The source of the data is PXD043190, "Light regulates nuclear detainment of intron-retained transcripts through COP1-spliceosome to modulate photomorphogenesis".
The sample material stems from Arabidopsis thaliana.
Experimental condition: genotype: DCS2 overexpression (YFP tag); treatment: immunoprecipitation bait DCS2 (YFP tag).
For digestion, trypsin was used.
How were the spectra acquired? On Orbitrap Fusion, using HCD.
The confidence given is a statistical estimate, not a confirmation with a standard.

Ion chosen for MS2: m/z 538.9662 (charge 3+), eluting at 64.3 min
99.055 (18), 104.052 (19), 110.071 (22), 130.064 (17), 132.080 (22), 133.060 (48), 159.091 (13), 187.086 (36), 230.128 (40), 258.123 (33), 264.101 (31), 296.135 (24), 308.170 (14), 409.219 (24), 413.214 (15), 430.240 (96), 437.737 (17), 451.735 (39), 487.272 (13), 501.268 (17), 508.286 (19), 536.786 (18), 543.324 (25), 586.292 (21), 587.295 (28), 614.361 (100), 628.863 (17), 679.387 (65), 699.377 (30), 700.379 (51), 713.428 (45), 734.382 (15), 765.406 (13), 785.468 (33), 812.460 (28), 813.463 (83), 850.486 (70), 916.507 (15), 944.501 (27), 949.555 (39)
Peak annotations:
110.071: H immonium
159.091: W immonium
230.128: a2
258.123: b2
296.135: internal-TGH
308.170: internal-GHL
409.219: internal-TGHL
413.214: y4-NH3
430.240: y4
451.735: b8++
501.268: b9++
536.786: b10++
543.324: y5
614.361: y6
628.863: y12++
679.387: y13++
713.428: y7
765.406: b7
850.486: y8
949.555: y9
Peptide call: AWTGHLVHVAIPASR
ID confidence: 99%
Mass error: -1.4 ppm; Cleavages seen: 8 of 14; Neutral mass: 1613.877 Da; Cleavage: one end was not made by the enzyme